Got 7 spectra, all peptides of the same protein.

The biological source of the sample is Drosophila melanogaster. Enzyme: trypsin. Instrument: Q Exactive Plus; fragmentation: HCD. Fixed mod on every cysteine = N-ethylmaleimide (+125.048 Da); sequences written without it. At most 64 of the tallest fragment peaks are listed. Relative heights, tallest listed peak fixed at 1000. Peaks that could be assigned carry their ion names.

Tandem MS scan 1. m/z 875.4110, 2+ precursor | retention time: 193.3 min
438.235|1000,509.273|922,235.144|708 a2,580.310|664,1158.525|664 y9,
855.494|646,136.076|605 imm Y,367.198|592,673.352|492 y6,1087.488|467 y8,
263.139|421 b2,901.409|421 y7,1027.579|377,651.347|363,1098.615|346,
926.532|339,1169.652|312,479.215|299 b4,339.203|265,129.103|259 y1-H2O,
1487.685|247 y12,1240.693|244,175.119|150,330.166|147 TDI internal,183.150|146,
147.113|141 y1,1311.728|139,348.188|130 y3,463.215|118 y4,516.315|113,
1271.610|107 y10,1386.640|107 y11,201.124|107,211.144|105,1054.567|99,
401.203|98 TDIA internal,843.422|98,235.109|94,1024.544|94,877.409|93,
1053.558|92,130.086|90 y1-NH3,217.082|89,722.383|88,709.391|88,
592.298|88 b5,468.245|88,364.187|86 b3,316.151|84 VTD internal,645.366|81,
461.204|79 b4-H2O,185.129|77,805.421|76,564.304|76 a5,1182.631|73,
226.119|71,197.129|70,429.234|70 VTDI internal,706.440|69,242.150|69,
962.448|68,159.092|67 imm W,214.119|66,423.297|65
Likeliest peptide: YVTDIAWCPLDSNK, probability 0.99

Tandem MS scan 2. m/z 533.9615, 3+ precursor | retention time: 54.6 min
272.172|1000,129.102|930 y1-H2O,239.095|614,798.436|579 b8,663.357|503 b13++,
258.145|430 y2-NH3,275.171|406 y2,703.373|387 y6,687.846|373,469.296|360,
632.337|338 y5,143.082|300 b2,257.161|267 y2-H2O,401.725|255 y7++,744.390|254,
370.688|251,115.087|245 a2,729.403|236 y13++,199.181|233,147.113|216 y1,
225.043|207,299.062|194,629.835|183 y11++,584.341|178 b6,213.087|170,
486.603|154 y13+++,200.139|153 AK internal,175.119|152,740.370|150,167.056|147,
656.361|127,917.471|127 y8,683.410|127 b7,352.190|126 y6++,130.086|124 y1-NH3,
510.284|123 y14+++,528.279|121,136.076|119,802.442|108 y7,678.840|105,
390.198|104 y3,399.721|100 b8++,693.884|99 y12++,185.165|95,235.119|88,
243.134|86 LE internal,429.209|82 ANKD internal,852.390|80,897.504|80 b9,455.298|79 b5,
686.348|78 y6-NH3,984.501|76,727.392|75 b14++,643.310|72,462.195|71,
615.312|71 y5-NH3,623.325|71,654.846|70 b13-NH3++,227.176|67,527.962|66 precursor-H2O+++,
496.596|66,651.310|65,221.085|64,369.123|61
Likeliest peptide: AAAKLEVDVANKDQK, probability 0.99

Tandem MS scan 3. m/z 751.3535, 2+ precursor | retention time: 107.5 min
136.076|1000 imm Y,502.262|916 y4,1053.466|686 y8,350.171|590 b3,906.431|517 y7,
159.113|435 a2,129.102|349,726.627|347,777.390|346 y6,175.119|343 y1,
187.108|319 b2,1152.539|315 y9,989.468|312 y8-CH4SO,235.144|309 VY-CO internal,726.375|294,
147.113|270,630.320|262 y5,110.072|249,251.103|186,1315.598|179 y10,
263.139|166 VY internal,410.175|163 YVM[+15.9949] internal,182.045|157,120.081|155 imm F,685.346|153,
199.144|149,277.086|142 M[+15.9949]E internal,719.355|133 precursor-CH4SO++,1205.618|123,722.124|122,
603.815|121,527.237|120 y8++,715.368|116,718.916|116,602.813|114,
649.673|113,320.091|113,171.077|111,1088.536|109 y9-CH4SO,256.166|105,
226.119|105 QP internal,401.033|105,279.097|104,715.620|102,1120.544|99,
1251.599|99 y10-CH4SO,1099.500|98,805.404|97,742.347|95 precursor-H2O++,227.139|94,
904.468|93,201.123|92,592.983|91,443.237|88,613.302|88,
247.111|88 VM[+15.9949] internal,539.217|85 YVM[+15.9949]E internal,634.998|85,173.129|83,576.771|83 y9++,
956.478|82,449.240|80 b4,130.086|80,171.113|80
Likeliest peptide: SVYVM[+15.9949]EFQPTER, probability 0.99

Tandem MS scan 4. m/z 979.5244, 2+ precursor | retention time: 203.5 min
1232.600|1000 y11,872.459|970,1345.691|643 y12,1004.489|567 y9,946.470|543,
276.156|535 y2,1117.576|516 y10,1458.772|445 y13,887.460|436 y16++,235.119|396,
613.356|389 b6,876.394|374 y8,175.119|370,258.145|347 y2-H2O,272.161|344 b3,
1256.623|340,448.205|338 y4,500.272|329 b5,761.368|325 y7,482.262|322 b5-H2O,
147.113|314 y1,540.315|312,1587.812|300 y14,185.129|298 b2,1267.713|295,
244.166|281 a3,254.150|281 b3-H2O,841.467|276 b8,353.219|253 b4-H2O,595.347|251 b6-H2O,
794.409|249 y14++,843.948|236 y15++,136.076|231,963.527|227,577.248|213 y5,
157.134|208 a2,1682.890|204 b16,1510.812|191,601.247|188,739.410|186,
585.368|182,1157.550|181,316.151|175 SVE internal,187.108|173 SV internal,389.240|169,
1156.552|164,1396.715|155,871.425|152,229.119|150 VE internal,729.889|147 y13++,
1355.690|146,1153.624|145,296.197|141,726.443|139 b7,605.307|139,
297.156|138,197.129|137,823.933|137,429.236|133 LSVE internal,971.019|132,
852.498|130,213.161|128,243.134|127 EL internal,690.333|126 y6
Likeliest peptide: ALSVELIDIKDALEGDEK, probability 0.99

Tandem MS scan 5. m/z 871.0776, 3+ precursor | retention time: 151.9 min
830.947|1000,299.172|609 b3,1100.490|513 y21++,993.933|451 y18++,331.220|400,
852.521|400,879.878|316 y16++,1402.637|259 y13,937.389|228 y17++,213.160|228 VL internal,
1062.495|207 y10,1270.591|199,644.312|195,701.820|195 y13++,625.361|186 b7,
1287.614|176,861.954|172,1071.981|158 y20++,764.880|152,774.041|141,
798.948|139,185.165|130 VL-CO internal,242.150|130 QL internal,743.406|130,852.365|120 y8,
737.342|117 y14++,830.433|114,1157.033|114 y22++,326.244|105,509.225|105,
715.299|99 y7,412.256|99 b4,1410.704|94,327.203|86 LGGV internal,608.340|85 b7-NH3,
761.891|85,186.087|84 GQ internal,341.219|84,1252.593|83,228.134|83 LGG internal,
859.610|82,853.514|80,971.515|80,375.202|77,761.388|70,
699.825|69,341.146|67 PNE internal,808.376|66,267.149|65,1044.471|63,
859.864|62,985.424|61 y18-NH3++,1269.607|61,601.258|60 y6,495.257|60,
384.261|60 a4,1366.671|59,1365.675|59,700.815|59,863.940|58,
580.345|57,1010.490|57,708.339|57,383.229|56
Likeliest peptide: IGQLGGVLDGCAPNEPIHNGSTAEH, probability 0.99

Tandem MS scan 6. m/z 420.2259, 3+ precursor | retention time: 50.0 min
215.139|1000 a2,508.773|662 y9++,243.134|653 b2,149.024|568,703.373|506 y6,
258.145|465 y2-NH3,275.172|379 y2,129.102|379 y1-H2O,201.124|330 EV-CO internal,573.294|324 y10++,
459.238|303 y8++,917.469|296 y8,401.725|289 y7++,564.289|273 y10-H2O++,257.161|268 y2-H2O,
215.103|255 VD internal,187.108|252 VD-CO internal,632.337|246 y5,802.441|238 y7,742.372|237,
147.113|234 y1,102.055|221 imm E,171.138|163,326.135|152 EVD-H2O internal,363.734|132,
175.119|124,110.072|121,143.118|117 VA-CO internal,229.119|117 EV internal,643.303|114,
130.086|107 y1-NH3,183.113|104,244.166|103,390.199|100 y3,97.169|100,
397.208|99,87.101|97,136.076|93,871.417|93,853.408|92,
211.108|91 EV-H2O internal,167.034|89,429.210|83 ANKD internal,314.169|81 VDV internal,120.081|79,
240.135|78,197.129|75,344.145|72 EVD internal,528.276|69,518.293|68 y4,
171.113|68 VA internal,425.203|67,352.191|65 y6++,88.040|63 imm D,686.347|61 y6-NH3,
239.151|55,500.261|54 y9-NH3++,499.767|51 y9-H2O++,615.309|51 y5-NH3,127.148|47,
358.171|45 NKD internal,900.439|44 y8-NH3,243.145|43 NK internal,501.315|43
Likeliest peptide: LEVDVANKDQK, probability 0.99

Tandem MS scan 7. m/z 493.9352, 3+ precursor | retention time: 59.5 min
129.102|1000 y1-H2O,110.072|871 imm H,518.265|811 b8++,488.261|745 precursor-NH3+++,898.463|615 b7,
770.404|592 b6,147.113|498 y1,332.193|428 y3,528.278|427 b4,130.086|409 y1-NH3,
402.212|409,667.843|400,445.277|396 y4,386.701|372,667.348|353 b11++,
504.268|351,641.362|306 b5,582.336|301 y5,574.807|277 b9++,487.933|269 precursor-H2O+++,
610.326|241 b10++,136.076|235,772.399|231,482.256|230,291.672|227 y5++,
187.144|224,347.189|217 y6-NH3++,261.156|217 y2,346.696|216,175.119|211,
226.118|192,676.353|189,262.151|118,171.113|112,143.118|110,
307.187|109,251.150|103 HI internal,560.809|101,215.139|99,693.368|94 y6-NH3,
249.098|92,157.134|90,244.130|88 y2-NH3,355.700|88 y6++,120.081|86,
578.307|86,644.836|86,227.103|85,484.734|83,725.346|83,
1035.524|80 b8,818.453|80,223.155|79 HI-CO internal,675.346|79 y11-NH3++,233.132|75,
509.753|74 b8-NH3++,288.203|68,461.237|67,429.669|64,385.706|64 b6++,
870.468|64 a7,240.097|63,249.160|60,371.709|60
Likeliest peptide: LREELEQHIANK, probability 0.99

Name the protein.
Gem-associated protein 5 (rig, Q86BY9).

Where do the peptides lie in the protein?
YVTDIAWCPLDSNK (743-756), SVYVMEFQPTER (765-776), ALSVELIDIKDALEGDEK (855-872), AAAKLEVDVANKDQK (914-928), LEVDVANKDQK (918-928), LREELEQHIANK (1064-1075), IGQLGGVLDGCAPNEPIHNGSTAEH (1211-1235).

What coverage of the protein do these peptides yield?
96 of the 1235 residues, or 8%.